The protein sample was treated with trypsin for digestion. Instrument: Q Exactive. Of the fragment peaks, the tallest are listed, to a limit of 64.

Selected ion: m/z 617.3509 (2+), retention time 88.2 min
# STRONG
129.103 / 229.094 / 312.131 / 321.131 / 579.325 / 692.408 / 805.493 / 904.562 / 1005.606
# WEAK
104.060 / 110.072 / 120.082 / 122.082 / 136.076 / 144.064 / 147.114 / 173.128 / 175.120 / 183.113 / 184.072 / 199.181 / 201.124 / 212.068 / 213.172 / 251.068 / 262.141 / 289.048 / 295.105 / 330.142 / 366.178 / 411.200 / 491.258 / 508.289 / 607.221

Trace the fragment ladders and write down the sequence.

The precursor is at m/z 617.3509, its charge is 2+, and its neutral mass is 1232.687 Da.

y ions: C-terminus first, starting mass water plus a proton (19.018):
y1 175.120: +156.102 = R
y ion 508.289: +333.169 = a gap that this step does not resolve
y ion 579.325: +71.036 = A
y ion 692.408: +113.083 = L/I
y ion 805.493: +113.085 = L/I
y ion 904.562: +99.069 = V
y ion 1005.606: +101.044 = T
Mass difference, last y ion to MH+: 228.09 = possibly M + P, or N + N

We read the b series from the N-terminus, starting from a proton (1.007):
b2 229.094: +228.087 = possibly M + P, or N + N
b3 330.142: +101.048 = T

These steps get as far as [228.087 Da]TVLLA[333.169 Da]R, leaving the gaps open. Mass does not tell L from I, so L stands for either.

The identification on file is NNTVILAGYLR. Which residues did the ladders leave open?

NN accounts for the 228.087 gap (calc. 228.086).
GYL accounts for the 333.169 gap (calc. 333.169).
Whole peptide: calculated 1232.688 Da, measured 1232.687.

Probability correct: 99%
Explained peaks: {"y7": 805.493, "y6": 692.408, "y8": 904.562, "b3-H2O": 312.131, "b2": 229.094, "y5": 579.325, "y9": 1005.606, "y4": 508.289, "b2-NH3": 212.068, "y1": 175.120, "imm Y": 136.076, "b3": 330.142, "b4-H2O": 411.200, "TV internal": 201.124, "y4-NH3": 491.258, "TV-CO internal": 173.128, "TV-H2O internal": 183.113}